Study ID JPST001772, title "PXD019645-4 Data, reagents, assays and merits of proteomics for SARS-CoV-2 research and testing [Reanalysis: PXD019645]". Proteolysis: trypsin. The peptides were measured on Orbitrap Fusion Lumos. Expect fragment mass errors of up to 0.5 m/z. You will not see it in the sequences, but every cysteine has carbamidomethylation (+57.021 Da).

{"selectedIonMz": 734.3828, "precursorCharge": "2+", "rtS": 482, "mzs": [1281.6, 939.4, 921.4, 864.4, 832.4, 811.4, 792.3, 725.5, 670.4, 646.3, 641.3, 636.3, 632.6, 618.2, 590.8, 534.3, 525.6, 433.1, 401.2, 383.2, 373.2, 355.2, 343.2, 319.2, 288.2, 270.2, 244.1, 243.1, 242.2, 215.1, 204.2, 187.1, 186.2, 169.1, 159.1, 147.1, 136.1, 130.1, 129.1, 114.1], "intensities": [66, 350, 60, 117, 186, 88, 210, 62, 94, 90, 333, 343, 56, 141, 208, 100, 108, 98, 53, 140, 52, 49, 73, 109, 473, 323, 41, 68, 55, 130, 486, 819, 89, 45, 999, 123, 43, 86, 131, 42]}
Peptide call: SVTLQFRPGYDGK (99%)
Calculated mass: 1466.7518 Da
Mass error: -0.5 ppm
Share of listed intensity explained: 83%
Neutral mass: 1466.751 Da
Peak annotations: 129.1 [y1-H2O]; 136.1 [Y immonium]; 147.1 [y1]; 159.1 [a2]; 169.1 [b2-H2O]; 186.2 [y2-H2O]; 187.1 [b2]; 204.2 [y2]; 270.2 [b3-H2O]; 288.2 [b3]; 319.2 [y3]; 373.2 [a4]; 383.2 [b4-H2O]; 401.2 [b4]; 534.3 [y9++]; 590.8 [y10++]; 618.2 [y6-H2O]; 636.3 [y6]; 641.3 [y11++]; 725.5 [prec-H2O++]; 792.3 [y7]; 832.4 [b7]; 921.4 [y8-H2O]; 939.4 [y8]; 1281.6 [y11]